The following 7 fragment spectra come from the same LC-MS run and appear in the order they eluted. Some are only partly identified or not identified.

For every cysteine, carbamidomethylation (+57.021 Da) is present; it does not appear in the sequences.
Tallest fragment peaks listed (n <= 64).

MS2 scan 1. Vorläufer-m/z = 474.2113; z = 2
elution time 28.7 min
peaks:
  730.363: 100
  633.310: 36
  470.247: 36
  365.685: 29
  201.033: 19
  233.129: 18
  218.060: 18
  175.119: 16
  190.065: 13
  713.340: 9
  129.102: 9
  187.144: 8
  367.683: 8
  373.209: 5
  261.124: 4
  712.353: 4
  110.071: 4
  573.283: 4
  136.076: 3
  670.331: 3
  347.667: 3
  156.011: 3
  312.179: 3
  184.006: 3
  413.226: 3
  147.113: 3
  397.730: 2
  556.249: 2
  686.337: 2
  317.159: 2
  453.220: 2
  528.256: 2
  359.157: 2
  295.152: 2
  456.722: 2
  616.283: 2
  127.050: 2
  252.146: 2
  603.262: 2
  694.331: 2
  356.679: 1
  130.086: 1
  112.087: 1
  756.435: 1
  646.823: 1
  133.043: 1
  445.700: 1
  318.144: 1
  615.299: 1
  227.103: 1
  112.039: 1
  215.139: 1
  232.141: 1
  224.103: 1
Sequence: GCPYGTHR
Conf.: 98%
Mods: only the fixed ones
Precursor error: +0.1 ppm
Bond coverage: 7 of 7
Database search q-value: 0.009
Assigned peaks:
110.071 → immonium H
112.087 → immonium R-NH3
133.043 → immonium C(cam)
136.076 → immonium Y
175.119 → y1
190.065 → a2
218.060 → b2
233.129 → PY-CO internal
261.124 → PY internal
295.152 → y2-NH3
312.179 → y2
317.159 → y5 2+
318.144 → PYG internal
356.679 → y6-H2O 2+
365.685 → y6 2+
413.226 → y3
445.700 → y7 2+
453.220 → y4-NH3
470.247 → y4
556.249 → PYGTH internal
615.299 → y5-H2O
616.283 → y5-NH3
633.310 → y5
712.353 → y6-H2O
713.340 → y6-NH3
730.363 → y6

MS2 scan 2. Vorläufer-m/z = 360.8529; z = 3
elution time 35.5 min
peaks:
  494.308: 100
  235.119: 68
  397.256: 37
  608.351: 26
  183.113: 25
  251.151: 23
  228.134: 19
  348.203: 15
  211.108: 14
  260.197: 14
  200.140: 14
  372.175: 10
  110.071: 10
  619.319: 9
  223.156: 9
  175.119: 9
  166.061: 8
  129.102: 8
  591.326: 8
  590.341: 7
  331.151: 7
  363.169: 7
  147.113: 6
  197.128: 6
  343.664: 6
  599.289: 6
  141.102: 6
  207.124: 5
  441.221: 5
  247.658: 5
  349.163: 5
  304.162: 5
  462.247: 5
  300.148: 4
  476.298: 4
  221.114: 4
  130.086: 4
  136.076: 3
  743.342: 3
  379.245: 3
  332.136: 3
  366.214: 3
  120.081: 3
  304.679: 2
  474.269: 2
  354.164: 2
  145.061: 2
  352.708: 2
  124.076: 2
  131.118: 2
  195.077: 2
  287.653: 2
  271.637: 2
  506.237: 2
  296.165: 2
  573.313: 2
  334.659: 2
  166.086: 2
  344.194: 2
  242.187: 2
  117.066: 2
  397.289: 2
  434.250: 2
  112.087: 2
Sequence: unassigned

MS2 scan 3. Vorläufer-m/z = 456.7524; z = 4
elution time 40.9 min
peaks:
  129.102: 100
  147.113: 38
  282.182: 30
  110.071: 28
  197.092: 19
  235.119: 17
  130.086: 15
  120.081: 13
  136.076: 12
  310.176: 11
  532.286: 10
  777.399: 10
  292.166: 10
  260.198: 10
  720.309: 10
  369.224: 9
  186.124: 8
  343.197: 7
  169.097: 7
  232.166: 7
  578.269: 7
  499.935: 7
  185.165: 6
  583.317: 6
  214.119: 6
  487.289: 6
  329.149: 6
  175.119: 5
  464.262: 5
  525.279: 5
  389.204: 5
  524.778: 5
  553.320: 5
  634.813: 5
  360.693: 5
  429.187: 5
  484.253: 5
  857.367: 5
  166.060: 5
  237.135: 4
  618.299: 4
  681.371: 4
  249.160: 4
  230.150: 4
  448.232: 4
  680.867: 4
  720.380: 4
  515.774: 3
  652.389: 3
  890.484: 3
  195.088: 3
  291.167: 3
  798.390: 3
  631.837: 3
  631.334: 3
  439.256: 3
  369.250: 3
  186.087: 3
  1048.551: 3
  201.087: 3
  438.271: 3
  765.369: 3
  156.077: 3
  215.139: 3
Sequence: no peptide assigned

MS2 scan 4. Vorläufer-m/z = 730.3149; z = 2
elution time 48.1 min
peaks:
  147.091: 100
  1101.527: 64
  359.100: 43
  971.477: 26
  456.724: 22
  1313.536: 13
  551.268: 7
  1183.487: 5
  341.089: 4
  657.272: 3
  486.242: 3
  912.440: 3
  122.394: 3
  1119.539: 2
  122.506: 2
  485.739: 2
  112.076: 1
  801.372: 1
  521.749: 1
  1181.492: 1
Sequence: no peptide assigned

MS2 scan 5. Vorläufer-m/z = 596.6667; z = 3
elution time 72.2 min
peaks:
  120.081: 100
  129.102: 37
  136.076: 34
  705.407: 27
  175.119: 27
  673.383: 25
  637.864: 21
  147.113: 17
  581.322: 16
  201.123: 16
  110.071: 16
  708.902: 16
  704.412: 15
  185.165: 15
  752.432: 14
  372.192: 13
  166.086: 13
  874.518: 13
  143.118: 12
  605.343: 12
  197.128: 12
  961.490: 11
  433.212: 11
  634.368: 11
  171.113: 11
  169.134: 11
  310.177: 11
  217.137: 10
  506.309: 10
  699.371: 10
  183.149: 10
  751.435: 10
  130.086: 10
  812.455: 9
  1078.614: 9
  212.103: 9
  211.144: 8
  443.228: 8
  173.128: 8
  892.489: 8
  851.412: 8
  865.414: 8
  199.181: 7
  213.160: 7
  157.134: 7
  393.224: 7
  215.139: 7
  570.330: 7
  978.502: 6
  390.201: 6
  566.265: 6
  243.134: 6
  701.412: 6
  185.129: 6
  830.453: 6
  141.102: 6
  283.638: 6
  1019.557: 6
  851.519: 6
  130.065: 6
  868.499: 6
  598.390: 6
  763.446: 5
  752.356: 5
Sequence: (-17.03)-QLFAAIFESERPLKR
Conf.: 75%
Assigned peaks:
120.081 → immonium F
175.119 → y1
197.128 → a2
372.192 → b3
390.201 → IFE internal
443.228 → b4
581.322 → y9 2+
637.864 → y10 2+
673.383 → y11 2+
708.902 → y12 2+
868.499 → y7-NH3
Likely interfering peptide: IGFGLVTVMVR (2+), giving b2 171.113, y5 605.343, y6 704.412, y8 874.518, y10 1078.614

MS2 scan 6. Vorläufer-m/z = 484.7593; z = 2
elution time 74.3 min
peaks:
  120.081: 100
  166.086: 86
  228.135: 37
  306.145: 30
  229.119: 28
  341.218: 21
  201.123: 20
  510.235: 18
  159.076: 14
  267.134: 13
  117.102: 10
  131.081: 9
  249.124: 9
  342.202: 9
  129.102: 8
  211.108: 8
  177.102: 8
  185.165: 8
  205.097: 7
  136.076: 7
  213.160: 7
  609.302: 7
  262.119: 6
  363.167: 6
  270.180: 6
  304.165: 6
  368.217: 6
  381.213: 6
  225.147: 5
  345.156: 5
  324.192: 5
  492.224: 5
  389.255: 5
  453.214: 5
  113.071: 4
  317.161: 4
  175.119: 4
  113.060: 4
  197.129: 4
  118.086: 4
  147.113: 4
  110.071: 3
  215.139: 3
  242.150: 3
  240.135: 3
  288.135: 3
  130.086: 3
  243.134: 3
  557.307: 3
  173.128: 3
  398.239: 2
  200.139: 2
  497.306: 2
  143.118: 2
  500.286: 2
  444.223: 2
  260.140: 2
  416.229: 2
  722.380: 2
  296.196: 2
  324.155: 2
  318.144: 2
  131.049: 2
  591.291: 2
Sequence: not identified

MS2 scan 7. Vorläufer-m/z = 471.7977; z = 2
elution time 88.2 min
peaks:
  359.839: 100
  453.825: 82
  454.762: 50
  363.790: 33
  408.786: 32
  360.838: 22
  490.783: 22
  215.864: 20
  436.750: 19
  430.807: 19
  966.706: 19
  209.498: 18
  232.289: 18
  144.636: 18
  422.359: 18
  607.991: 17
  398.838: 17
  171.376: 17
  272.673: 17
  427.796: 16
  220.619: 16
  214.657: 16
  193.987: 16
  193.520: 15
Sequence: unassigned

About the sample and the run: Peptides were produced with trypsin as the protease. The mass spectrometer used was Orbitrap Exploris 480, with HCD as the fragmentation method.